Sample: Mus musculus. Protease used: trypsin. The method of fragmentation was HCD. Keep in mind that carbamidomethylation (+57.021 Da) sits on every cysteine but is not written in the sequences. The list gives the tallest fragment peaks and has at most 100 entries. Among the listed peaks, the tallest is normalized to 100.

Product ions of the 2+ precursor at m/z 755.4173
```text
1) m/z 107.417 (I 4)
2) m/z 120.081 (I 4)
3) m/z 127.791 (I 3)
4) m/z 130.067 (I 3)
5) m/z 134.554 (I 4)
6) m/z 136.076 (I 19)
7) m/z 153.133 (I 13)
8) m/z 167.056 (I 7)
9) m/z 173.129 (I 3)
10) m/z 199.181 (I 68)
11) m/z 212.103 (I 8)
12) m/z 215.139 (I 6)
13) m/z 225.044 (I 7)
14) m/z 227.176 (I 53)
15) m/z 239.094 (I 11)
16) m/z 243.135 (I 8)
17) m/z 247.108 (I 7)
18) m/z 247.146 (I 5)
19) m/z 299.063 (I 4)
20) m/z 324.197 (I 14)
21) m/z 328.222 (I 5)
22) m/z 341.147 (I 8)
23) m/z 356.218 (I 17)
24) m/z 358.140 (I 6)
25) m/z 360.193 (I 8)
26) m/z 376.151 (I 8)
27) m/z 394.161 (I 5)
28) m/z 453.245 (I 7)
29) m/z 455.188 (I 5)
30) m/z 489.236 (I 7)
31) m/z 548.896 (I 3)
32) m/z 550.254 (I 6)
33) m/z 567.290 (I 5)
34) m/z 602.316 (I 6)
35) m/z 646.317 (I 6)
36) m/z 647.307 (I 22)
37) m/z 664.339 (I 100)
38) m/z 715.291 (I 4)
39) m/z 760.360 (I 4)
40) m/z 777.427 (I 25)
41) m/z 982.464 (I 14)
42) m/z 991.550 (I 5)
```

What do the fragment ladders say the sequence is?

A precursor at m/z 755.4173 with charge 2+ means a neutral mass of 1508.820 Da.

y series read C-terminus first; origin at water plus a proton (19.018):
y1 153.133: +134.115 = K(+6.02)
y3 324.197: +171.064 = a mass that would fit G + N
y4 453.245: +129.048 = E
y5 567.290: +114.045 = N
y6 664.339: +97.049 = P
y7 777.427: +113.088 = L/I
y9 991.550: +214.123 = a mass that would fit L/I + T
Remaining mass between the last y ion and MH+: 518.28 = an unresolved gap

b ions in order from the N-terminus, measured from a proton (1.007):
b2 227.176: +226.169 = a gap consistent with L/I + L/I
b3 356.218: +129.042 = E

Joining the ladders at b 356.218 and y 991.550: 163.07 = Y

Result: [gap 226.169]EY[gap 214.123]LPNE[gap 171.064]K(+6.02), incomplete where a mass is shown. Each L may be isoleucine.

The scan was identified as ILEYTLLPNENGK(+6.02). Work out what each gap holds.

226.169: IL, 226.168 by calculation
214.123: TL, 214.132 by calculation
171.064: NG, 171.064 by calculation
Whole peptide: calculated 1508.818 Da, measured 1508.820.

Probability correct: 99%
Fragment annotation: 136.076 [Imm-Y]; 153.133 [y1+]; 199.181 [a2+]; 212.103 [internal PN]; 215.139 [internal TL]; 227.176 [b2+]; 243.135 [internal LE]; 324.197 [y3+]; 328.222 [a3+]; 341.147 [internal PNE]; 356.218 [b3+]; 376.151 [internal EYT-H2O]; 394.161 [internal EYT]; 453.245 [y4+]; 455.188 [internal PNEN]; 550.254 [y5-NH3+]; 567.290 [y5+]; 602.316 [b5-H2O+]; 646.317 [y6-H2O+]; 647.307 [y6-NH3+]; 664.339 [y6+]; 777.427 [y7+]; 991.550 [y9+]